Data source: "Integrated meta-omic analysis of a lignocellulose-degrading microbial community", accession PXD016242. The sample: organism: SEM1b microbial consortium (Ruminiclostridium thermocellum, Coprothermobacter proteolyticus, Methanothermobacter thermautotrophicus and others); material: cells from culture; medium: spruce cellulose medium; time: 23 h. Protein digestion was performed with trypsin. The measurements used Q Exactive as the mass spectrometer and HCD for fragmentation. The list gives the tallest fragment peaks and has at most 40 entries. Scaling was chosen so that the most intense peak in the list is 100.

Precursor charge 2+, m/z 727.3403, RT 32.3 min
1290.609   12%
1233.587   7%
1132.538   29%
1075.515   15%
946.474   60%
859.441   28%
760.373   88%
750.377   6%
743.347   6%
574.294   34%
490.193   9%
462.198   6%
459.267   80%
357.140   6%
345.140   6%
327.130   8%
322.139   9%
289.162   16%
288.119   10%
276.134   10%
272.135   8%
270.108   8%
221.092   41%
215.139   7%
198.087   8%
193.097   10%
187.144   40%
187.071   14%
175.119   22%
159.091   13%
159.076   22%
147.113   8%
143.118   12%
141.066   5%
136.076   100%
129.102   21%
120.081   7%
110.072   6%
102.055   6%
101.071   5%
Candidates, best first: {"YGTGQ[Deamidated]SVWDGINR": "confident, 99%"}
Modified residues: deamidation on Q5; Calculated monoisotopic mass: 1452.6634 Da; Matched intensity: 81%; Bonds covered: 11 of 12; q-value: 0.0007; Order not fixed by the main ion series: G10-I11
Interpreted peaks:
136.076 → immonium Y
141.066 → internal GT-H2O
159.076 → internal GT
159.091 → immonium W
175.119 → y1
187.071 → internal GQ[Deamidated]
193.097 → a2
221.092 → b2
270.108 → internal TGQ[Deamidated]-H2O
272.135 → y2-NH3
288.119 → internal TGQ[Deamidated]
289.162 → y2
322.139 → b3
345.140 → internal GTGQ[Deamidated]
459.267 → y4
490.193 → b5-H2O
574.294 → y5
743.347 → y6-NH3
760.373 → y6
859.441 → y7
946.474 → y8
1075.515 → y9
1132.538 → y10
1233.587 → y11
1290.609 → y12